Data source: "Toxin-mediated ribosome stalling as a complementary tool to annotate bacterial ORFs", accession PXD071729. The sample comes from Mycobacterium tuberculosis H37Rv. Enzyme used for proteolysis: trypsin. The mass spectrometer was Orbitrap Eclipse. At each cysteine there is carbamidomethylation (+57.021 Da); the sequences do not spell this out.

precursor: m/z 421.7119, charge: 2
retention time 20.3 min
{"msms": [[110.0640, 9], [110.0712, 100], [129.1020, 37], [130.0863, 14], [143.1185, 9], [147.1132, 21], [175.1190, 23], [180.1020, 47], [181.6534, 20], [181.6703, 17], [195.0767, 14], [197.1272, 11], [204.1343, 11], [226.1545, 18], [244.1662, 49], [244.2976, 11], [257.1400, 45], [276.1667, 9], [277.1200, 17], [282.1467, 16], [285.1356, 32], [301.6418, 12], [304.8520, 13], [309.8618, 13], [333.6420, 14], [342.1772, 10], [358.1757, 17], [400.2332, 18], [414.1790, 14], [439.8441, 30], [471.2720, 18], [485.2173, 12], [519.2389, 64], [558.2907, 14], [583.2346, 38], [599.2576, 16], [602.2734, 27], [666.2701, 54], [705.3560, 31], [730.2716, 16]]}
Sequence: HFEANPK (confident)
Modifications: none; Formula: C38H55N11O11; Precursor error: +1.2 ppm; Explained intensity: 42%; Bonds covered: 6 of 6; Precursor neutral mass: 841.409 Da; Specificity: one end was not made by the enzyme; Order not shown by the fragments: none
Peak assignments: 110.07 is imm H | 244.17 is y2 | 257.14 is a2 | 129.10 is y1-H2O | 285.14 is b2 | 705.36 is y6 | 147.11 is y1 | 226.15 is y2-H2O | 599.26 is b5 | 130.09 is y1-NH3 | 558.29 is y5 | 414.18 is b3 | 485.22 is b4